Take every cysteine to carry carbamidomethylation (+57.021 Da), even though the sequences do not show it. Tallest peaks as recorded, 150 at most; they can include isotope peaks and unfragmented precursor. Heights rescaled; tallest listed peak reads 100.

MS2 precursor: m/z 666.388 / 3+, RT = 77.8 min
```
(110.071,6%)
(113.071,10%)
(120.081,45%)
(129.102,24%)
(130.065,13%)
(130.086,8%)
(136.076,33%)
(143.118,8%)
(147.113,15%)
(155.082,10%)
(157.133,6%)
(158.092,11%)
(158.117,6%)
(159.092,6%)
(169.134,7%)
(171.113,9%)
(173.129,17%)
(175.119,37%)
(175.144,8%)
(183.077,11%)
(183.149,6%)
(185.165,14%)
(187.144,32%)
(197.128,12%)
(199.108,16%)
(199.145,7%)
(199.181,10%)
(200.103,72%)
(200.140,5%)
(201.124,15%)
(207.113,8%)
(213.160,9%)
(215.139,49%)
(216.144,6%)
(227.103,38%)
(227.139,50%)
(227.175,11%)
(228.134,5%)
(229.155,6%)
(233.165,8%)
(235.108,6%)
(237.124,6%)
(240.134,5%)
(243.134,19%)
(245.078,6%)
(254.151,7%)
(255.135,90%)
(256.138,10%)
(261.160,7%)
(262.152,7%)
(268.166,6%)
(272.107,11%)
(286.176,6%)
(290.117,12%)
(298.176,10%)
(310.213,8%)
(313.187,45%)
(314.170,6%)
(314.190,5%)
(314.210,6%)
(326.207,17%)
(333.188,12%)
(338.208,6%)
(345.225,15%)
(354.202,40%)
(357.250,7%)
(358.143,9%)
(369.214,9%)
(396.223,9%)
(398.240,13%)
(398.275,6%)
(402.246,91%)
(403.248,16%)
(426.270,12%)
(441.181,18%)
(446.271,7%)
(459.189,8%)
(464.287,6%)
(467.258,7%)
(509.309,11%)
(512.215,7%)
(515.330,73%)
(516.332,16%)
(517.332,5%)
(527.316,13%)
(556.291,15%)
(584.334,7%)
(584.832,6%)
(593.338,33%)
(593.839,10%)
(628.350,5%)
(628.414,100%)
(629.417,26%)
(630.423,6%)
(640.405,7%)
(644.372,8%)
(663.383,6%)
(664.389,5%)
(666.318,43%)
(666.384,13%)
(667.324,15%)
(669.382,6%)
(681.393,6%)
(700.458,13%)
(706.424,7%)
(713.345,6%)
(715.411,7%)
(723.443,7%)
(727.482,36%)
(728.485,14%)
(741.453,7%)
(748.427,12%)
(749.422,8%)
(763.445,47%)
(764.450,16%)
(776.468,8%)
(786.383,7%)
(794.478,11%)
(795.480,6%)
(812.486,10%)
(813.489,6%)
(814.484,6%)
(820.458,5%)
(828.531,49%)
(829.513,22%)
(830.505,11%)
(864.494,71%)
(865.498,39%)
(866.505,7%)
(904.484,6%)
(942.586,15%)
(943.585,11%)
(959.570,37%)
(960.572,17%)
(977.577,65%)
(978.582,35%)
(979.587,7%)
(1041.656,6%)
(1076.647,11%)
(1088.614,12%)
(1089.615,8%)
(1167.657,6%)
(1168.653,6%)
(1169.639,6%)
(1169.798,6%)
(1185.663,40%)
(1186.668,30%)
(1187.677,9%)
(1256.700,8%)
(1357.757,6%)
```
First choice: AQLLTLTAPEMTVLLGGLR (99%)
Elemental formula: C89H157N23O26S; Theoretical neutral mass: 1996.1391 Da; Backbone bonds with an ion: 16 of 18; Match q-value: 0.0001; Order not fixed by the main ion series: A1-Q2, G17-L18
Peak annotations: 158.092 y1-NH3+ | 175.119 y1+ | 183.077 b2-NH3+ | 200.103 b2+ | 228.134 int. LGG | 268.166 int. LTA-H2O | 286.176 int. LTA | 313.187 b3+ | 314.190 b3+ iso1 | 314.210 int. TVL | 345.225 y3+ | 358.143 int. PEM | 398.275 a4+ | 402.246 y4+ | 403.248 y4+ iso1 | 426.270 b4+ | 459.189 int. PEMT | 509.309 b5-H2O+ | 515.330 y5+ | 516.332 y5+ iso1 | 517.332 y5+ iso2 | 527.316 b5+ | 584.334 y11-H2O++ | 584.832 y11-H2O++ iso1 | 593.338 y11++ | 593.839 y11++ iso1 | 628.414 y6+ | 629.417 y6+ iso1 | 630.423 y6+ iso2 | 640.405 b6+ | 666.384 prec+++ | 723.443 b7-H2O+ | 727.482 y7+ | 728.485 y7+ iso1 | 741.453 b7+ | 794.478 b8-H2O+ | 795.480 b8-H2O+ iso1 | 812.486 b8+ | 813.489 b8+ iso1 | 828.531 y8+ | 959.570 y9+ | 960.572 y9+ iso1 | 1088.614 y10+ | 1089.615 y10+ iso1 | 1167.657 y11-H2O+ | 1168.653 y11-H2O+ iso1 | 1185.663 y11+ | 1186.668 y11+ iso1 | 1187.677 y11+ iso2 | 1256.700 y12+ | 1357.757 y13+

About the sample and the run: Proteolysis was carried out with trypsin. Tandem mass spectra were obtained on Orbitrap Exploris 480 by means of HCD fragmentation.